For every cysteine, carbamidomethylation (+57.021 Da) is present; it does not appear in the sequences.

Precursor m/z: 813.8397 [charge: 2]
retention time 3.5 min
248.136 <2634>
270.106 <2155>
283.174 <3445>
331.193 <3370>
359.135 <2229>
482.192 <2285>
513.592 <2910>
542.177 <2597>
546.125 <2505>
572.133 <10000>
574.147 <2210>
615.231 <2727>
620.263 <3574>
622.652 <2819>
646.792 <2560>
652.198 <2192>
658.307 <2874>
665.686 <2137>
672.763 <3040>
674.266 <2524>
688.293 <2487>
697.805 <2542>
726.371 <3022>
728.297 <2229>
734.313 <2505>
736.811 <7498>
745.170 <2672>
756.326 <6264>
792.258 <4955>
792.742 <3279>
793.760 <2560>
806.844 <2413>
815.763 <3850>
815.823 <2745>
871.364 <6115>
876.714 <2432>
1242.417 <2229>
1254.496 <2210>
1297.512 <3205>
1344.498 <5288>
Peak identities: b3 283.17 | y3 331.19 | internal PCT 359.14 | y10-H2O^2 615.23 | y5 620.26 | y11^2 672.76 | y12-NH3^2 728.30 | y6 734.31 | y12^2 736.81 | b7 756.33 | y7 871.36
Match: GPKPCTDHNCEPSK (90%)
PTMs: only the fixed ones
Error: -17.1 ppm
Intensity explained: 33%
Bond coverage: 6 of 13
Neutral mass: 1625.665 Da
Order taken from the database: G1-P2, P4-D7, C10-E11, P12-K14

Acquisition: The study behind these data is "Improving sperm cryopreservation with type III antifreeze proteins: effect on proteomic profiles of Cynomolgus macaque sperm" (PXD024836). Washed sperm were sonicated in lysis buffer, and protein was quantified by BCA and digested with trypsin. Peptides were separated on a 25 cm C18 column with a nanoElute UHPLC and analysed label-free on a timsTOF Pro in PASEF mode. The peptides come from proteins digested with trypsin. The spectra were recorded on timsTOF Pro.